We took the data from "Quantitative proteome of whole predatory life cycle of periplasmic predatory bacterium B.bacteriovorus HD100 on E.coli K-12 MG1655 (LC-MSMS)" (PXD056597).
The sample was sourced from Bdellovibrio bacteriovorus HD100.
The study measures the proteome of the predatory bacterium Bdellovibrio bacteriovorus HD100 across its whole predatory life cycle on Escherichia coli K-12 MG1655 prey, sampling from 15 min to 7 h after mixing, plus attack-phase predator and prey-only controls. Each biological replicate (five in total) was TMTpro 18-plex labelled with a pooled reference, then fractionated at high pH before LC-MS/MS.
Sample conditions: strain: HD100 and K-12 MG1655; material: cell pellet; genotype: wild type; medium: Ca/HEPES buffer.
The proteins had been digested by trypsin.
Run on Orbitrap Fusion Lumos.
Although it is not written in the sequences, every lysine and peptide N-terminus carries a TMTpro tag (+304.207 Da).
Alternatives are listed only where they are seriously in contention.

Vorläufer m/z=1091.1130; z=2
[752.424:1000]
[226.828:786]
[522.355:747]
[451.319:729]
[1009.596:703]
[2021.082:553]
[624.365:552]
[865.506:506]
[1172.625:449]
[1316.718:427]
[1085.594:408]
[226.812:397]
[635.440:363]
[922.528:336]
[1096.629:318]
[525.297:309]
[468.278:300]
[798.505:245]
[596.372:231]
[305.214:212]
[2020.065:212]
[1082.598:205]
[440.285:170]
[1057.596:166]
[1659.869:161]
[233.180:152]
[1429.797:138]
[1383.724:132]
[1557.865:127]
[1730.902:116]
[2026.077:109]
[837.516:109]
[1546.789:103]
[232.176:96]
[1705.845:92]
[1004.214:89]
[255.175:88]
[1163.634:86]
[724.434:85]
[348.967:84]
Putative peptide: YGVQIGYSPNYLAK [99%]
Mods: only the fixed ones
Formula: C90[13C]14H159N19[15N]4O27
Calculated monoisotopic mass: 2180.2127 Da
Precursor mass error: -0.6 ppm
Intensity explained: 77%
Cleavages seen: 12 of 13
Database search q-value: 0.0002
Organism: Bdellovibrio bacteriovorus
Assignments:
  451.32 y1
  522.36 y2
  635.44 y3
  798.51 y4
  1009.60 y6
  1096.63 y7
  1316.72 y9
  1429.80 y10
  1557.87 y11
  468.28 b1
  525.30 b2
  624.37 b3
  752.42 b4
  865.51 b5
  922.53 b6
  1085.59 b7
  1172.63 b8
  1383.72 b10
  1546.79 b11
  1659.87 b12
  1730.90 b13
  440.29 a1
  596.37 a3
  724.43 a4
  837.52 a5
  1057.60 a7
  1082.60 parent-NH3++
  305.21 cleaved tag